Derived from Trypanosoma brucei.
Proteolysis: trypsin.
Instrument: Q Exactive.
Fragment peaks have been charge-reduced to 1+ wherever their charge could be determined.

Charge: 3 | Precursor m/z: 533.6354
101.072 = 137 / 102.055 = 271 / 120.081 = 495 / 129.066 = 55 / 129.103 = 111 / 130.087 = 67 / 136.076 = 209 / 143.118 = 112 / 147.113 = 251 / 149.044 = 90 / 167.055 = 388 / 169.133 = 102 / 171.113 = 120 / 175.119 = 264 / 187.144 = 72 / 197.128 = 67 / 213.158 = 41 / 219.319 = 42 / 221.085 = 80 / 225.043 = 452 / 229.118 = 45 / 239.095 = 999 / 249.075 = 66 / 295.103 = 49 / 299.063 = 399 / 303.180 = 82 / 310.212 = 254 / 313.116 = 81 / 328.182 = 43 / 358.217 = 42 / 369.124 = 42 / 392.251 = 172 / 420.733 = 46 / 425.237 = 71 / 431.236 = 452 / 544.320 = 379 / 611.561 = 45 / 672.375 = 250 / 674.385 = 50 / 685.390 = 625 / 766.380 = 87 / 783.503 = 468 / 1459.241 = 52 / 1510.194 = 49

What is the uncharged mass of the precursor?
M = (m/z − 1.00728) × 3 = 1597.884 Da.

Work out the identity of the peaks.
| m/z | ion |
|---|---|
| 175.119 | y1 |
| 303.180 | y2 |
| 431.236 | y3 |
| 544.320 | y4 |
| 672.375 | y5 |
| 310.212 | b3 |
| 685.390 | b6 |
| 328.182 | y5-NH3^2 |
| 101.072 | Imm-Q |
| 102.055 | Imm-E |
| 120.081 | Imm-F |

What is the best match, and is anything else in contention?
LPVLFDIEQIQQR, very strong, 99%